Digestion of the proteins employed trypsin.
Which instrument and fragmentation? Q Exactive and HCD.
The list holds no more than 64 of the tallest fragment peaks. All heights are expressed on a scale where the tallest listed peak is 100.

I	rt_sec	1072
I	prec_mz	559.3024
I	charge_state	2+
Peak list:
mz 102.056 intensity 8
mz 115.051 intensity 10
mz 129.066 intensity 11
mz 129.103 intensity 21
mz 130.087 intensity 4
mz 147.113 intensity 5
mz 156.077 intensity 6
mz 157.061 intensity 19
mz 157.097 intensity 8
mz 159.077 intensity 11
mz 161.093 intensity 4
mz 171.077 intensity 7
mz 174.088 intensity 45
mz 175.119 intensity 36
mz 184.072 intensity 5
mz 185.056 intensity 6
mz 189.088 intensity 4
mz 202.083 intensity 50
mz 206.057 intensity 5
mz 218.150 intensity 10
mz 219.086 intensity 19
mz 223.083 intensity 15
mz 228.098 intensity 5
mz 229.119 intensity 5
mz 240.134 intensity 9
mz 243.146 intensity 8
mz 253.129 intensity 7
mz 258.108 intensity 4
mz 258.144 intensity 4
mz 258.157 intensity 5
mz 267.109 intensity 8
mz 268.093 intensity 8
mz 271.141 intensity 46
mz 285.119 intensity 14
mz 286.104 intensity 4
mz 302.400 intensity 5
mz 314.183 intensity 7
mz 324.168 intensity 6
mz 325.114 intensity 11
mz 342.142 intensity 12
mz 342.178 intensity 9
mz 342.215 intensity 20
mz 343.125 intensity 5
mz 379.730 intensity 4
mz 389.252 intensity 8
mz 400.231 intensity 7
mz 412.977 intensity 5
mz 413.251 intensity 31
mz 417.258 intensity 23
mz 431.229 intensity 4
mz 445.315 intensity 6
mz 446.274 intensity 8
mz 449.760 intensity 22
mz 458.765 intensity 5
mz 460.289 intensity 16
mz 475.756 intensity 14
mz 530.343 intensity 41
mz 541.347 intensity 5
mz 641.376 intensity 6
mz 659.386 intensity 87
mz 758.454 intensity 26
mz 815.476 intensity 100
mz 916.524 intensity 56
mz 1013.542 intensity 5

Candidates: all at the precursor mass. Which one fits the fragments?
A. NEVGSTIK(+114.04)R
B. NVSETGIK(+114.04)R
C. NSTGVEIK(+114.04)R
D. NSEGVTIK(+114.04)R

The answer is C, NSTGVEIK(+114.04)R.

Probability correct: 0.99
Fragment matches:
mz,ion
175.12,y1 +R
417.26,y2 +K(+114.04)
530.34,y3 +I
659.39,y4 +E
758.45,y5 +V
379.73,y5^2
815.48,y6 +G
916.52,y7 +T
458.77,y7^2
202.08,b2 +NS
400.23,y2-NH3
641.38,y4-H2O
449.76,y7-H2O^2
184.07,b2-H2O
185.06,b2-NH3
285.12,b3-H2O
286.10,b3-NH3
342.14,b4-H2O
343.13,b4-NH3
174.09,a2
129.10,internal-GV-CO
157.10,internal-GV
159.08,internal-TG
161.09,internal-ST-CO
171.08,internal-ST-H2O
189.09,internal-ST
229.12,internal-VE
240.13,internal-TGV-H2O
258.14,internal-TGV
102.06,imm E